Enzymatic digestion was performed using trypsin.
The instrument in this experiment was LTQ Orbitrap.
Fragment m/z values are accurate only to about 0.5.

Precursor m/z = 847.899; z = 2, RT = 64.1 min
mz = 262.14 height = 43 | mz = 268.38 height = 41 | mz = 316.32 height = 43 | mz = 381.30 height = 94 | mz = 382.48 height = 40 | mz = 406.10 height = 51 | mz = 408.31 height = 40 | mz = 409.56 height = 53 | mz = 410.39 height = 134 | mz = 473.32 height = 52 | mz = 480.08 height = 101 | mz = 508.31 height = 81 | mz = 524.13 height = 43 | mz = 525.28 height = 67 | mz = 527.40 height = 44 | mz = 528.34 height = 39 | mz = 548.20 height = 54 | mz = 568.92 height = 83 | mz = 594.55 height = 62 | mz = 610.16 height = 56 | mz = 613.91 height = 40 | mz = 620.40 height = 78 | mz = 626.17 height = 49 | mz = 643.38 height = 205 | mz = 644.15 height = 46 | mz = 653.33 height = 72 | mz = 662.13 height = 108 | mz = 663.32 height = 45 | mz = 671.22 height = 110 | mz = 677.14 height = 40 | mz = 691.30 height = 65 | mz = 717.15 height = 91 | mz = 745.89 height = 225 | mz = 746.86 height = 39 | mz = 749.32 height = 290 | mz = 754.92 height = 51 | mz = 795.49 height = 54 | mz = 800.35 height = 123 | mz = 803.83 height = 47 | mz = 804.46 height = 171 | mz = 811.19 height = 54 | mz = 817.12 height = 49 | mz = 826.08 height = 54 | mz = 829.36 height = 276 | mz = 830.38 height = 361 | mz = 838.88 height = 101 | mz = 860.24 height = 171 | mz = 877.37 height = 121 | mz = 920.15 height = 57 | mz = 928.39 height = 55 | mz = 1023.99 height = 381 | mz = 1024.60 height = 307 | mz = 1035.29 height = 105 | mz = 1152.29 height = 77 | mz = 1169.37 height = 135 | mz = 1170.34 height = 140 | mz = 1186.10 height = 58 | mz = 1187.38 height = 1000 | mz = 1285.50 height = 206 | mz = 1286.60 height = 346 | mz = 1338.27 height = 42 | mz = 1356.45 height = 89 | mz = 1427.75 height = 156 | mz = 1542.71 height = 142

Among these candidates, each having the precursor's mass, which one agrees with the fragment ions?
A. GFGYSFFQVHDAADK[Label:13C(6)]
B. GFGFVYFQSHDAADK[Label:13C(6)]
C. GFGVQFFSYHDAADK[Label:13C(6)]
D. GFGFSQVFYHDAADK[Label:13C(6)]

Choose B, GFGFVYFQSHDAADK[Label:13C(6)]. Matched fragment ions of the b and y series: 14 for A, 23 for B, 13 for C and 16 for D.

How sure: confident, 99%
Fragment assignments: y4 = 410.39; y5 = 525.28; y6 = 662.13; y7 = 749.32; y8 = 877.37; y9 = 1023.99; y10 = 1187.38; y11 = 1286.60; y12(2+) = 717.15; y13(2+) = 745.89; b3 = 262.14; b5 = 508.31; b6 = 671.22; b11 = 1285.50; b12 = 1356.45; b13 = 1427.75; b14 = 1542.71; y8-NH3 = 860.24; y10-H2O = 1169.37; b6-H2O = 653.33; b7-H2O = 800.35; b8-H2O = 928.39; a4 = 381.30; a5 = 480.08; a6 or b11(2+) = 643.38; b10 or y10-NH3 = 1170.34; precursor-H2O(2+) = 838.88; y6+i = 663.32